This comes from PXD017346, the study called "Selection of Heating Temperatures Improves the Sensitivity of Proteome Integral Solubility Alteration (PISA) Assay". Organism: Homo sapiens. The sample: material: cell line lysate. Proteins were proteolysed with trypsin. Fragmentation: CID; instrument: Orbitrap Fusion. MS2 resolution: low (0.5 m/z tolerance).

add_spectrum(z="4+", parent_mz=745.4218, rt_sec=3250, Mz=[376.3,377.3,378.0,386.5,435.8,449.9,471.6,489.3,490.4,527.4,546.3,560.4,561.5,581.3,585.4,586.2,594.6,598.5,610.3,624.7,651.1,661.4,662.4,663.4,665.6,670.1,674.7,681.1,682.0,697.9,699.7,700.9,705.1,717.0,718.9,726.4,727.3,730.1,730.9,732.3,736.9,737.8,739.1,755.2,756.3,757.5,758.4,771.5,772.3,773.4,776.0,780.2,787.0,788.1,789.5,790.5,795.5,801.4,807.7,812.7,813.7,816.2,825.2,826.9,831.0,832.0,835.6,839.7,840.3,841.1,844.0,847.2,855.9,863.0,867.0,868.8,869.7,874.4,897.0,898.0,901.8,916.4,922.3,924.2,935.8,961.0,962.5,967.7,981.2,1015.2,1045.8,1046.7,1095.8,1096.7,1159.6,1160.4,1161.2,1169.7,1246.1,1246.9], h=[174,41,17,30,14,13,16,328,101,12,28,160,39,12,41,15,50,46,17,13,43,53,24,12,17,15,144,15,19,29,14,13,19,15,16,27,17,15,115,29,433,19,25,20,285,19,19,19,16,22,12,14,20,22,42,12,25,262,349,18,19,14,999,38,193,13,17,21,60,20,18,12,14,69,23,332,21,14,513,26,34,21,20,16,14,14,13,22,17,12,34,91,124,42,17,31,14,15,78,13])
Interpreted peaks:
376.3,y1 +K(tmt)
489.3,y2 +I
560.4,y3 +A
661.4,y4 +T
789.5,y5 +Q
674.7,b10 2+
756.3,b11 2+ +Y
897.0,b14 2+ +PAL
1095.8,b18 2+
807.7,y13-H2O 2+
831.0,b13-H2O 2+
377.3,y1 isotope
490.4,y2 isotope
561.5,y3 isotope
662.4,y4 isotope
790.5,y5 isotope
Best hit: (tmt)-RLLSSAFDEVYPALPSDVQTAIK(tmt) (very high, 99%)
Molecular formula: C130[13C]8H222N30[15N]2O40; Calculated mass: 2977.6530 Da; Protein match: Importin-5 (IPO5, O00410); Neutral mass: 2977.658 Da; Order not fixed by the main ion series: R1-V10, P12-L14, P15-V18